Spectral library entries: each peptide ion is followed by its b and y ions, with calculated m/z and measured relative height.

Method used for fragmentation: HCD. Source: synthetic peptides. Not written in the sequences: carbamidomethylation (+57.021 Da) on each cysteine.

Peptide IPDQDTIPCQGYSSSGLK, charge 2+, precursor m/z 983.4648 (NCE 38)
| 147.11 | 12 | = y1
| 211.14 | 7 | = b2
| 260.20 | 3 | = y2
| 317.22 | 9 | = y3
| 326.17 | 6 | = b3
| 404.25 | 12 | = y4
| 454.23 | 3 | = b4
| 491.28 | 14 | = y5
| 569.26 | 9 | = b5
| 578.31 | 20 | = y6
| 670.30 | 13 | = b6
| 741.38 | 12 | = y7
| 783.39 | 6 | = b7
| 798.40 | 23 | = y8
| 926.46 | 8 | = y9
| 1086.49 | 10 | = y10
| 1183.54 | 100 | = y11
| 1296.63 | 7 | = y12
| 1397.67 | 2 | = y13

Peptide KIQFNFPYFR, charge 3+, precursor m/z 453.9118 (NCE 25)
| 175.12 | 3 | = y1
| 242.19 | 2 | = b2
| 291.66 | 40 | = y4(2+)
| 316.18 | 4 | = b5(2+)
| 322.19 | 9 | = y2
| 365.19 | 3 | = y5(2+)
| 370.24 | 9 | = b3
| 389.72 | 4 | = b6(2+)
| 485.25 | 30 | = y3
| 517.31 | 7 | = b4
| 582.30 | 100 | = y4
| 631.36 | 19 | = b5
| 729.37 | 4 | = y5
| 778.42 | 6 | = b6

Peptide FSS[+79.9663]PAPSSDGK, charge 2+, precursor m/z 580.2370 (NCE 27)
| 147.11 | 4 | = y1
| 204.13 | 18 | = y2
| 235.11 | 19 | = b2
| 295.64 | 7 | = y6(2+)
| 319.16 | 2 | = y3
| 379.69 | 14 | = y8(2+)
| 402.11 | 26 | = b3
| 406.19 | 3 | = y4
| 463.19 | 5 | = y9(2+)
| 493.23 | 4 | = y5
| 506.70 | 6 | = y10(2+)
| 570.20 | 11 | = b5
| 590.28 | 100 | = y6
| 661.32 | 13 | = y7
| 758.37 | 76 | = y8
| 925.37 | 15 | = y9
| 1012.40 | 11 | = y10

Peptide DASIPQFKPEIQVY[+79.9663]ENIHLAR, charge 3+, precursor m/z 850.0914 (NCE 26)
| 175.12 | 2 | = y1
| 187.07 | 3 | = b2
| 246.16 | 1 | = y2
| 274.10 | 24 | = b3
| 359.24 | 2 | = y3
| 387.19 | 5 | = b4
| 496.30 | 4 | = y4
| 548.25 | 1 | = y8(2+)
| 597.79 | 4 | = y9(2+)
| 661.82 | 2 | = y10(2+)
| 718.36 | 1 | = y11(2+)
| 727.39 | 1 | = b13(2+)
| 831.41 | 6 | = y13(2+)
| 852.47 | 2 | = y7
| 895.45 | 5 | = y14(2+)
| 968.99 | 5 | = y15(2+)
| 1081.54 | 100 | = y17(2+)
| 1095.50 | 5 | = y8
| 1138.09 | 2 | = y18(2+)
| 1181.60 | 2 | = y19(2+)
| 1194.57 | 3 | = y9
| 1226.64 | 1 | = b11
| 1661.80 | 2 | = y13